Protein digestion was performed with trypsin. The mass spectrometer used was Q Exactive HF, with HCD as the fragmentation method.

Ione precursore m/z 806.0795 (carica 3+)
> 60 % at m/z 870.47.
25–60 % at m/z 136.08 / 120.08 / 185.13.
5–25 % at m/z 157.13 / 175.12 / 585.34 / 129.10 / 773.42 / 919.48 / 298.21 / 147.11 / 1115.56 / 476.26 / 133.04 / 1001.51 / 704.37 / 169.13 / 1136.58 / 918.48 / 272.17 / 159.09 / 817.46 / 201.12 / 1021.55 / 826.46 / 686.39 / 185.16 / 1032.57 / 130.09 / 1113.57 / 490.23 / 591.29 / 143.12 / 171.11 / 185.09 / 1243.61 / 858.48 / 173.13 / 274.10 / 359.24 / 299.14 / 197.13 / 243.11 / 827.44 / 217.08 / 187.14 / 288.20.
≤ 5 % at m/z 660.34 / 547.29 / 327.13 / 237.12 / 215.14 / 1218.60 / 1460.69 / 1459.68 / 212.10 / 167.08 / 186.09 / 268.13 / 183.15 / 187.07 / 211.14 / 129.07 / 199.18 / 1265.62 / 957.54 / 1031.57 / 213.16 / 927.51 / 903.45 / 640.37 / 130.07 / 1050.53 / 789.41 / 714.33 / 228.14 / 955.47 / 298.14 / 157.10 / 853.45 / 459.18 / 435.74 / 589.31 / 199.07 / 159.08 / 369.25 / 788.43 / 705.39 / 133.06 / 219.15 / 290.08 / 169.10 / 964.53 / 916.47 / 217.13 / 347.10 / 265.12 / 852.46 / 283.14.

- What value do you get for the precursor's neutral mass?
  It comes to 2415.217 Da, via (m/z − 1.00728) × 3.

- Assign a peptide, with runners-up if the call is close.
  {"ALIAN(deam)GVFAVSEGANMPSTPEAIR": "95%"}

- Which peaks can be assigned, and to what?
  imm. F (120.08), internal-GA (129.07), internal-GV-CO (129.10), internal-AV-CO (143.12), internal-GV (157.10), a2 (157.13), internal-AN(deam)-CO (159.08), internal-PS-H2O (167.08), internal-AV (171.11), y1 (175.12), internal-PS (185.09), b2 (185.13), internal-AN (186.09), internal-AN(deam) (187.07), internal-SE-H2O (199.07), internal-SE (217.08), internal-GAN (243.11), internal-SEG (274.10), y2 (288.20), b3 (298.21), y3 (359.24), b4 (369.25), y8^2 (435.74), y5 (585.34), b7 (640.37), y6 (686.39), y7 (773.42), y8-H2O (852.46), b9 (858.48), y8 (870.47), b10 (957.54), y9 (1001.51), y10 (1115.56), y12 (1243.61), y14 (1459.68), y14 13C (1460.69)

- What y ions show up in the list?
  y1, y2, y3, y5, y6, y7, y8, y9, y10, y12 and y14.

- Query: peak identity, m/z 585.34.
  m/z 585.34, ion y5, the last 5 residues (PEAIR), charge 1+.

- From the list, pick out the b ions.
  b2, b3, b4, b7, b9 and b10.